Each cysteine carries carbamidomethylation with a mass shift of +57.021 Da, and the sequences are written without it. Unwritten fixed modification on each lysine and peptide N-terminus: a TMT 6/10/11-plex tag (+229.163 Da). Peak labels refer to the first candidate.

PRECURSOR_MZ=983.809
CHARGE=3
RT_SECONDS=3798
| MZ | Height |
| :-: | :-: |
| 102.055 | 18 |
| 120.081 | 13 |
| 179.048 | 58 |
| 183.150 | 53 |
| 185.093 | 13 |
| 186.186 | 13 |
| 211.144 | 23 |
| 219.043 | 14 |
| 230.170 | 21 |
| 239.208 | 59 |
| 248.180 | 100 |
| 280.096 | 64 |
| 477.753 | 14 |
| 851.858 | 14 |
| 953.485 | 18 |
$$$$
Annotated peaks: no assignments
Interpretation: not identified
Neutral mass: 2948.405 Da

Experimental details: The sample was obtained from Homo sapiens. Tryptic digestion, phosphotyrosine immunoprecipitation followed by IMAC enrichment; label-free LC-MS/MS on a Q Exactive. Sample conditions: material: epithelial cells; health: HER2-positive breast cancer; extract: phosphotyrosine immunoprecipitation and IMAC phosphopeptide enrichment. Digestion protease: trypsin. The mass spectrometer used was Q Exactive, with HCD as the fragmentation method.